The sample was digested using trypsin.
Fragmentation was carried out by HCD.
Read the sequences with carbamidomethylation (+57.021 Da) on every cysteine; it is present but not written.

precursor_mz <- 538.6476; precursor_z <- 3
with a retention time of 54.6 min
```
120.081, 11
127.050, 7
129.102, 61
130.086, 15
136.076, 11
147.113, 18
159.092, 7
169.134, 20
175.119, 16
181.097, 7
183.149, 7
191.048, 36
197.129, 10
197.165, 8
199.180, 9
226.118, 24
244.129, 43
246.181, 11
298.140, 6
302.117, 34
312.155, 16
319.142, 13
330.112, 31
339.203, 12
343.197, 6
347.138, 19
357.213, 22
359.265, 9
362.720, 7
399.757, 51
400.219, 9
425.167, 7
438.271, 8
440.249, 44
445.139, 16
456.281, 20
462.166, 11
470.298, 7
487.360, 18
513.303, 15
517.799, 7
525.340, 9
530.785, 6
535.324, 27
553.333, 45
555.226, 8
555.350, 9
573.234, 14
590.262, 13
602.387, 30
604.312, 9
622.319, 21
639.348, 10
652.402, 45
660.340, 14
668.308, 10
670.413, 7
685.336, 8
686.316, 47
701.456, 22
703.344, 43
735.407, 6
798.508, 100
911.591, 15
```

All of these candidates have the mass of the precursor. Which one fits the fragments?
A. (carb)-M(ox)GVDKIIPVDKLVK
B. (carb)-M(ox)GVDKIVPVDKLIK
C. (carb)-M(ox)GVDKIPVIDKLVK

Option A. Matched ions (b and y): 14 for A, 7 for B and 11 for C.

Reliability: almost certain
What each peak is:
147.113 y1
246.181 y2
359.265 y3
487.360 y4
602.387 y5
701.456 y6
798.508 y7
399.757 y7²⁺
911.591 y8
191.048 b1
347.138 b3
462.166 b4
590.262 b5
703.344 b6
129.102 y1-H2O
130.086 y1-NH3
573.234 b5-NH3
639.348 b6-CH4SO
685.336 b6-H2O
686.316 b6-NH3
319.142 a3
169.134 internal PV-CO
197.129 internal PV
244.129 internal DK
312.155 internal PVD
343.197 internal VDK
357.213 internal DKI
400.219 internal GVDK
440.249 internal PVDK
456.281 internal VDKI
470.298 internal DKII
553.333 internal PVDKL
652.402 internal PVDKLV